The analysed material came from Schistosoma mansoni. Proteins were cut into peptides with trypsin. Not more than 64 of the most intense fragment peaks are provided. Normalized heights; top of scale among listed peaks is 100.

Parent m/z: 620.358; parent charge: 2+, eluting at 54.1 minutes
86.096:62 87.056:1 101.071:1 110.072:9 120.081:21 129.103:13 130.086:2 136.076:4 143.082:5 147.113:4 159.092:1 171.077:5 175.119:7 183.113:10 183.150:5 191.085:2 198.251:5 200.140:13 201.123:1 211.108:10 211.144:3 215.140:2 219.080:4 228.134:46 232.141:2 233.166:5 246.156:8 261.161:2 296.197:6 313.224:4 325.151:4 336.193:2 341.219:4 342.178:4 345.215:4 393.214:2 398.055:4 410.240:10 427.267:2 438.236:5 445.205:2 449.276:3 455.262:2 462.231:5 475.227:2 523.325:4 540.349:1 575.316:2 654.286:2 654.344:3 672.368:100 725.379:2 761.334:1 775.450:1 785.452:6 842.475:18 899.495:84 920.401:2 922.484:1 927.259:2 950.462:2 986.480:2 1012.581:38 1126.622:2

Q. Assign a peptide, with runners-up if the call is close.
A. LNLGGLPISEAR
ID confidence: 0.99
Alternatives: none found

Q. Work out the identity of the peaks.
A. 175.119 is y1, 246.156 is y2, 462.231 is y4, 575.316 is y5, 672.368 is y6, 785.452 is y7, 842.475 is y8, 899.495 is y9, 1012.581 is y10, 1126.622 is y11, 228.134 is b2, 341.219 is b3, 455.262 is b5, 445.205 is y4-17, 211.108 is b2-17, 438.236 is b5-17, 200.140 is a2, 313.224 is a3, 427.267 is a5, 183.113 is internal IS-18, 183.150 is internal LP-28, 201.123 is internal IS, 211.144 is internal LP, 342.178 is internal NLGG, 86.096 is immonium L/I, 87.056 is immonium N